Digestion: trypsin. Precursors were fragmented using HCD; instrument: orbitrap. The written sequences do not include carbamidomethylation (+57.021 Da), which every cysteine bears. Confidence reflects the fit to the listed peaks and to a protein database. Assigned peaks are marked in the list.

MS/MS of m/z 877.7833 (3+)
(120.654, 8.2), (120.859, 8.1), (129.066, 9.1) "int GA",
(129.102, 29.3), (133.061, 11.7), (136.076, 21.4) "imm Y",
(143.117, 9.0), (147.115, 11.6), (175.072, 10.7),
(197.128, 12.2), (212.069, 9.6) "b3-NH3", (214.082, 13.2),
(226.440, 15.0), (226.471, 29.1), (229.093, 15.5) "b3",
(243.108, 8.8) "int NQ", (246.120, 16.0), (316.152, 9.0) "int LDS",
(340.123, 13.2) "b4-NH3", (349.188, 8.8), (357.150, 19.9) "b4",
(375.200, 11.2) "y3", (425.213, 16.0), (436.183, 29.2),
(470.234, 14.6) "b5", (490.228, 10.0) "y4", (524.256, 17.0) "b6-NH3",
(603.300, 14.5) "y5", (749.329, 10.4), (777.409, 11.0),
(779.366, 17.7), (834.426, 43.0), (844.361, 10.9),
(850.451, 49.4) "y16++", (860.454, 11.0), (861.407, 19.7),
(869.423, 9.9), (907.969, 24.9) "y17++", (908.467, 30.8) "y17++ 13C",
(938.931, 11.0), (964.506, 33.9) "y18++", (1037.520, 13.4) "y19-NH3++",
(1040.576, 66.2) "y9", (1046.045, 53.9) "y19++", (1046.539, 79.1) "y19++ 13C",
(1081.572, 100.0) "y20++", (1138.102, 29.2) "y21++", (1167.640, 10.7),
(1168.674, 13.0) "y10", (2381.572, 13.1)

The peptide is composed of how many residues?
Number of residues: 25.

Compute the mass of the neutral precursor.
Subtract 1.00728 from the m/z and multiply the result by 3: 2630.328 Da.

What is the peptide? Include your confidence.
GGNQLAYLDSGATSQKPLQVLDAER (firm)

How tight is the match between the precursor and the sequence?
theoretical_mz=877.7839; error=-0.7 ppm.

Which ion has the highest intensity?
m/z 1081.572, ion y20++, the last 20 residues (AYLDSGATSQKPLQVLDAER), charge 2+.